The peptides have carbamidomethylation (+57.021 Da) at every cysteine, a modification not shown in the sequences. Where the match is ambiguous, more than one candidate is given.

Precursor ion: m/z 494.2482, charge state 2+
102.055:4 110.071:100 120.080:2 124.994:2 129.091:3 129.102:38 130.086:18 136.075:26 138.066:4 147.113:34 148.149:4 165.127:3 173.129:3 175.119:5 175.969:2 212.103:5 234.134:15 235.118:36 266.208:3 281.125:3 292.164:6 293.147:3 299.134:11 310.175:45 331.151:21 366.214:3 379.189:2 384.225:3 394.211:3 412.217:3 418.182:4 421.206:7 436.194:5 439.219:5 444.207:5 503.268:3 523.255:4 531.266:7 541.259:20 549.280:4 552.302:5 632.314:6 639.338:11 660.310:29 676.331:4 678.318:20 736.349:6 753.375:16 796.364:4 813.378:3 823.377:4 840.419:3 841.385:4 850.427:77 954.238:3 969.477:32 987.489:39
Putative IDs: {"HPNSIEYK": 0.99}
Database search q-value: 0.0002 | Neutral mass: 986.482 Da
Identified fragments: imm E 102.06, imm H 110.07, y1-H2O+ 129.10, y1-NH3+ 130.09, imm Y 136.08, y1+ 147.11, int PN 212.10, b2+ 235.12, int PNS-H2O 281.13, y2-H2O+ 292.16, y2-NH3+ 293.15, int PNS 299.13, y2+ 310.18, b3-H2O+ 331.15, int PNSI 412.22, b4-H2O+ 418.18, y3-H2O+ 421.21, b4+ 436.19, y3+ 439.22, int NSIE 444.21, b5-H2O+ 531.27, int PNSIE 541.26, b5+ 549.28, y4+ 552.30, y5+ 639.34, b6-H2O+ 660.31, b6+ 678.32, y6-NH3+ 736.35, y6+ 753.38, b7-H2O+ 823.38, b7+ 841.39, y7+ 850.43, p+ 987.49

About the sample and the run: Proteins were subjected to digestion with trypsin. MS/MS acquired on Orbitrap Fusion Lumos.